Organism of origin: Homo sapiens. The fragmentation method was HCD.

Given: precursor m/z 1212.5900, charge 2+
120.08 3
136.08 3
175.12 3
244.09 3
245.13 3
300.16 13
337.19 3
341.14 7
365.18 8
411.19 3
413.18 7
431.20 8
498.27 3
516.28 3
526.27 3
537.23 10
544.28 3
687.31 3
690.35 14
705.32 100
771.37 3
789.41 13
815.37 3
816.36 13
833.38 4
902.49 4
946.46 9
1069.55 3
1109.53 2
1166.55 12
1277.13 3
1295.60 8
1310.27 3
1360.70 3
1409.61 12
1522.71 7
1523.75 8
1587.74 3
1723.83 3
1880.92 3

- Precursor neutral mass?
  Evaluating 2 × (m/z − 1.00728) gives 2423.165 Da.

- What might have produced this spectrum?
  EGLMIASSLLNEGYLQPAGDMSK - 99%

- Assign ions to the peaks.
  imm Y	136.08
int(NE)	244.09
int(LM)	245.13
b3	300.16
int(PAGD)	341.14
y3	365.18
b4-H2O	413.18
b4	431.20
a5	516.28
b5-H2O	526.27
y5	537.23
b5	544.28
y7-H2O	687.31
y7	705.32
b8-H2O	771.37
y8-H2O	815.37
y8-NH3	816.36
y8	833.38
y9	946.46
y10	1109.53
y11	1166.55
y12	1295.60
y14	1522.71
y18	1880.92

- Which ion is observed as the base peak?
  That's y7 at m/z 705.32, in other words the last 7 residues (PAGDMSK), charge 1+.

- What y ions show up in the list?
  y3, y5, y7, y8, y9, y10, y11, y12, y14 and y18.

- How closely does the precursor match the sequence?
  theoretical_mz=1212.5929; error=-2.4 ppm.